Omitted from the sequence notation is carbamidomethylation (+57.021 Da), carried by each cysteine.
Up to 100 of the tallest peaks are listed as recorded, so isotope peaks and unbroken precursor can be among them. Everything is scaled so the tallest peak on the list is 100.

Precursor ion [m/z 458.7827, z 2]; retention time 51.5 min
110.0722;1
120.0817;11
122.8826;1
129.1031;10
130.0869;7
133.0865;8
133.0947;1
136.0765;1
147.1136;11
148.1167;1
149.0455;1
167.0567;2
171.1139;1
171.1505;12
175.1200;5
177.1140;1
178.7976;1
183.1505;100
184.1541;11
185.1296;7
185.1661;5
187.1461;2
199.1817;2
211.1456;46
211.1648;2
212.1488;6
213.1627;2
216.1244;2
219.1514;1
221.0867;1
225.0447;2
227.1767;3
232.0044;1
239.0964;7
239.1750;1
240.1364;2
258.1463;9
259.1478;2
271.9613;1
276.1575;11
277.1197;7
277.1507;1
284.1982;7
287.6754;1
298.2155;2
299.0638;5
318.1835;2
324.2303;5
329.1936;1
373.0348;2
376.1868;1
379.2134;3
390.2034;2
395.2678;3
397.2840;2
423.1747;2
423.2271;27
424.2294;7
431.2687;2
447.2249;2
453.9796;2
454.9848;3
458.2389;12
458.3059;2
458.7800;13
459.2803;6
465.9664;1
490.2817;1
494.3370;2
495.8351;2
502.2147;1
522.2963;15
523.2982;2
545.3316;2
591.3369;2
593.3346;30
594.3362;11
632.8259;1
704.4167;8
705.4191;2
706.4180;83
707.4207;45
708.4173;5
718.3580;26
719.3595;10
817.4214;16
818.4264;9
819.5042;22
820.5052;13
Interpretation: PIIAVFEK (0.99)
Chemical formula: C45H73N9O11 | Calculated mass: 915.5430 Da | Precursor mass error: +8.6 ppm | Intensity explained: 75% | From protein: Dedicator of cytokinesis protein 10 (DOCK10, Q96BY6) | Location: 1835-1842 | Protein's organism: Homo sapiens | Observed mass: 915.551 Da
Labelled peaks: 147.11: y(1) | 276.16: y(2) | 423.23: y(3) | 522.30: y(4) | 593.33: y(5) | 706.42: y(6) | 819.50: y(7) | 211.15: b(2) | 324.23: b(3) | 395.27: b(4) | 494.34: b(5) | 129.10: y(1)-18 | 130.09: y(1)-17 | 258.15: y(2)-18 | 183.15: a(2) | 458.78: precursor^2 | 171.11: internal AV | 185.13: internal IA | 199.18: internal II-28 | 227.18: internal II | 277.12: internal FE | 284.20: internal IAV | 298.22: internal IIA | 318.18: internal AVF | 376.19: internal VFE | 397.28: internal IIAV | 431.27: internal IAVF | 447.22: internal AVFE | 120.08: F immonium | 148.12: y(1) 13C | 184.15: a(2) 13C | 212.15: b(2) 13C | 259.15: y(2)-18 13C | 424.23: y(3) 13C | 459.28: precursor^2 13C | 523.30: y(4) 13C | 594.34: y(5) 13C | 707.42: y(6) 13C | 820.51: y(7) 13C

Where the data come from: Sample origin: Homo sapiens. Proteolysis: trypsin. Acquired with HCD fragmentation.